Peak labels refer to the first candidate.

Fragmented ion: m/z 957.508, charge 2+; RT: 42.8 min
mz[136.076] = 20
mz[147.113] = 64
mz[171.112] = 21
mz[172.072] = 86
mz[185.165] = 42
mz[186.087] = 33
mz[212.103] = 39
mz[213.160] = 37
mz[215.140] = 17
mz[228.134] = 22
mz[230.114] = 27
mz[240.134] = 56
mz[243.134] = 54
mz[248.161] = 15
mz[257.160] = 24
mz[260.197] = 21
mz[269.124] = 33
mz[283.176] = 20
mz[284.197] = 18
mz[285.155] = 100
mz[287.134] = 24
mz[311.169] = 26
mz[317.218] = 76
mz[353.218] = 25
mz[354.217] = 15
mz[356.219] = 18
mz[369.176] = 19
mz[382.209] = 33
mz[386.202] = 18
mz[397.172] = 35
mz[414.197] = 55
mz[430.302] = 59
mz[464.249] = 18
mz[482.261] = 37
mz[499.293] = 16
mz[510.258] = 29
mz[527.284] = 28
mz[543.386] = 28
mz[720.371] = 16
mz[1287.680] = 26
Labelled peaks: 147.113 [y1], 185.165 [a2], 213.160 [b2], 248.161 [y2], 482.261 [b5-NH3], 720.371 [y7], 1287.680 [y14]
Candidate: VLGQTQPGGVASVMQAAATK
Probability correct: 90%
Molecular formula: C81H140N24O27S; Cleavages seen: 5 of 19; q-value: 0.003; Measured neutral mass: 1913.001 Da; Stretches of unproven order: V1-L2, G3-Q6, P7-V13, M14-A18

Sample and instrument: Proteolysis: trypsin. Peptides were fragmented with HCD.